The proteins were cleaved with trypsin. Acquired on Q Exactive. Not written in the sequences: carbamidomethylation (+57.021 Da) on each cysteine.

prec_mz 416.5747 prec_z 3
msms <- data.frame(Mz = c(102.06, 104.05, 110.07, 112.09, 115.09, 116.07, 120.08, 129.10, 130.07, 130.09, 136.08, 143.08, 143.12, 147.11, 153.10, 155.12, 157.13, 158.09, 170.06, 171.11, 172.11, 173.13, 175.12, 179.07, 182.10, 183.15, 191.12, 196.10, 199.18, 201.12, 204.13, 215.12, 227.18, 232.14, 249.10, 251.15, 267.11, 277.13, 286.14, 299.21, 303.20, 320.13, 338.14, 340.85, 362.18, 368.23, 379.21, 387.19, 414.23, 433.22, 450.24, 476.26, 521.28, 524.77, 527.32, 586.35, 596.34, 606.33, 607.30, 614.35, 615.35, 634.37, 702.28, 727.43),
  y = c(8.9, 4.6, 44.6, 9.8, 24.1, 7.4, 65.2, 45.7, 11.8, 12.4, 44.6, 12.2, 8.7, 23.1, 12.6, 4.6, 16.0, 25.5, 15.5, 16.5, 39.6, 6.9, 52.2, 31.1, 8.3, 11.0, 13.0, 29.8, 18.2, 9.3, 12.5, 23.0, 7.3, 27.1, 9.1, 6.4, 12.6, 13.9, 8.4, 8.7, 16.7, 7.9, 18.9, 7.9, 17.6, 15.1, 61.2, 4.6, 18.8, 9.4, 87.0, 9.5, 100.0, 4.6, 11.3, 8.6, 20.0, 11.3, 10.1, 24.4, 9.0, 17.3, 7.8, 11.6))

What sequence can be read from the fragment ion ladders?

The precursor at m/z 416.5747, charge 3+, has a neutral mass of 1246.702 Da.

The y-ion series, read from the C-terminus, with a start of 19.018 (water plus a proton):
y1 175.12: +156.10 = R
y2 232.14: +57.02 = G
y3 379.21: +147.07 = F
y4 450.24: +71.03 = A
y5 521.28: +71.04 = A
y6 634.37: +113.09 = L/I
Beyond the last y ion, up to the whole peptide (MH+): 613.34 = an unread stretch

Reading from the N-terminal end, the b series starts at a proton (1.007):
b? 299.21: +298.20 = an unread stretch
b? 414.23: +115.02 = D
b? 527.32: +113.09 = L/I
b? 614.35: +87.03 = S
b? 727.43: +113.08 = L/I

These steps get as far as [298.20]DLSLAAFGR, leaving the gaps open. L = Leu or Ile.

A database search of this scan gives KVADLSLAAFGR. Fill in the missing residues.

298.20 = KVA (calculated 298.200)
Total: 1246.703 Da calculated, 1246.702 Da from the precursor.

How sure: 0.99
Peaks accounted for:
112.09,imm. R-NH3
115.09,internal AA-CO
120.08,imm. F
143.08,internal AA
143.12,internal VA-CO
158.09,y_1-NH3+
171.11,internal VA
173.13,internal LS-CO
175.12,y_1+
201.12,internal LS
215.12,y_2-NH3+
232.14,y_2+
286.14,internal VAD
299.21,b_3+
362.18,y_3-NH3+
379.21,y_3+
387.19,internal ADLS
414.23,b_4+
433.22,y_4-NH3+
450.24,y_4+
521.28,y_5+
527.32,b_5+
586.35,a_6+
596.34,b_6-H2O+
614.35,b_6+
634.37,y_6+
727.43,b_7+